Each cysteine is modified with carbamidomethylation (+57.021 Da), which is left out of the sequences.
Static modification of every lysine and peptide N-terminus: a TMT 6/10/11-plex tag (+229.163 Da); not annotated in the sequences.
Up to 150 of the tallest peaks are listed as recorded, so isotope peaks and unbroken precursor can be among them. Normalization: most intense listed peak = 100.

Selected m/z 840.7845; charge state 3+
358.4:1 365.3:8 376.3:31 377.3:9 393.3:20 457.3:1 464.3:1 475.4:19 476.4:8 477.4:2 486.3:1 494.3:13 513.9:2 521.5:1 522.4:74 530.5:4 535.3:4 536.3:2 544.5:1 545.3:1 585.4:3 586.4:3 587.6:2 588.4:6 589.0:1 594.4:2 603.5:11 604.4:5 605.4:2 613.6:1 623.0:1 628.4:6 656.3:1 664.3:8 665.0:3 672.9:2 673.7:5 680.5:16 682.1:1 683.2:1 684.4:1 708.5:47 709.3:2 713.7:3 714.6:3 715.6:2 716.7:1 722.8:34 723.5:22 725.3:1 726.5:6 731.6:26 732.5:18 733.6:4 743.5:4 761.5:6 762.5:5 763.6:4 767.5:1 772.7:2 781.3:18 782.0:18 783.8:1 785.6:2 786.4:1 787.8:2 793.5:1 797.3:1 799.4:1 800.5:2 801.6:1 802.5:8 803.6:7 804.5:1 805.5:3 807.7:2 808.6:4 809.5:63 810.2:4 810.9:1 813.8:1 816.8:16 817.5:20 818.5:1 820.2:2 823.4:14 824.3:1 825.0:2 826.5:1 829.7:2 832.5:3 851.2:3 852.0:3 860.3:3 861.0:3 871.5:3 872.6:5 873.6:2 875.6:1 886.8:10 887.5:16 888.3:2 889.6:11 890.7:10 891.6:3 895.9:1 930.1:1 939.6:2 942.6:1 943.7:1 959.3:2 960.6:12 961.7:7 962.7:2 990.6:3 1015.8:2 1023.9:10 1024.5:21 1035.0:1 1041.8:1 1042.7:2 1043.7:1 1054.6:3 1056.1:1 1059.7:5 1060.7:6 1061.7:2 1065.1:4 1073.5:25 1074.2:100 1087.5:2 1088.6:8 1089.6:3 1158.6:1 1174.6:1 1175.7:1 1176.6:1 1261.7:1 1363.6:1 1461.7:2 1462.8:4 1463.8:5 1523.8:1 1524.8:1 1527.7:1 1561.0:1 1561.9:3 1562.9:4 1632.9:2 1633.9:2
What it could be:
1) SM(ox)APEPTQSSTVVASAQQVK, 99%
Elemental formula: C101[13C]8H184N26[15N]2O37S; Backbone bonds with an ion: 11 of 19; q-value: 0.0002; Source protein: Bridge-like lipid transfer protein family member 3B (BLTP3B, A0JNW5); Organism: Homo sapiens; Observed mass: 2519.332 Da
Labelled peaks:
708.5  y12-H2O 2+
722.8  b12-H2O 2+
376.3  y1
731.6  y4 or b12 2+
1073.5  b19 2+
475.4  y2
781.3  b13 2+ or y13 2+
816.8  b14 2+
960.6  y7
889.6  y6
603.5  y3
1023.9  b18 2+
377.3  y1 13C
802.5  y5
961.7  y7 13C
761.5  b5
1059.7  y8
743.5  b5-H2O
530.5  y8 2+
535.3  b3
1561.9  y13
1087.5  b8
1042.7  y8-NH3
1043.7  y8-NH3 13C

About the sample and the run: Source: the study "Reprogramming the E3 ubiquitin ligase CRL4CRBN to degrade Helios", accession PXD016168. Taxon: Homo sapiens. Sample conditions: run type: fraction series; strain: Jurkat; material: cells; health: T-cell acute lymphoblastic leukemia cell line; time: 4 hours; tmt channels: vehicle (DMSO) x3, ALV1 1 µM, ALV2 1 µM; fraction: 20. Protease used: trypsin. Measured on Orbitrap Fusion Lumos (CID). Fragment masses are of low resolution, good to about 0.5 m/z.